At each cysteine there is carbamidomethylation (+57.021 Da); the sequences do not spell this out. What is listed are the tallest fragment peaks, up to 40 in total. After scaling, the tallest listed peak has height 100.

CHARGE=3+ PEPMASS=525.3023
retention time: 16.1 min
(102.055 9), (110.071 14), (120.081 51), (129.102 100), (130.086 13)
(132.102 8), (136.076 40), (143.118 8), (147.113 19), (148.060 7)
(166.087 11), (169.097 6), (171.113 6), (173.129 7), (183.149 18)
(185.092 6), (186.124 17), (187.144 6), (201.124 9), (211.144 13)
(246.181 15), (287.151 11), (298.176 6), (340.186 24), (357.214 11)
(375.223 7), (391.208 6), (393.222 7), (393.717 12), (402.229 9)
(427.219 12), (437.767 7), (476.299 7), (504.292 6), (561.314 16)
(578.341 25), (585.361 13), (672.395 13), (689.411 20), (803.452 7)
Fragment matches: 147.113 = y1, 246.181 = y2, 375.223 = y3, 585.361 = y5, 672.395 = y6, 391.208 = b3, 504.292 = b4, 561.314 = b5, 689.411 = b6, 803.452 = b7, 402.229 = b7^2, 129.102 = y1-H2O, 130.086 = y1-NH3, 357.214 = y3-H2O, 287.151 = b2-NH3, 393.222 = b7-H2O^2, 393.717 = b7-NH3^2, 476.299 = a4, 298.176 = SPI internal, 340.186 = PIE internal, 427.219 = SPIE internal, 102.055 = immonium E, 120.081 = immonium F
Match: FRSIGKNVSPIEVK
Confidence: 0.90
Precursor mass error: -8.7 ppm; Share of listed intensity explained: 66%; Backbone bonds with an ion: 10 of 13; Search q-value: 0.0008; From protein: Photosystem I reaction center subunit II, chloroplastic (11438662, G7K2D0); Position in protein: 187-200

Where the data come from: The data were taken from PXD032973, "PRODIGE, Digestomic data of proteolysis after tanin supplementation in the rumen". The analysed material came from Medicago x varia. The peptides went into the measurement without being digested by a protease.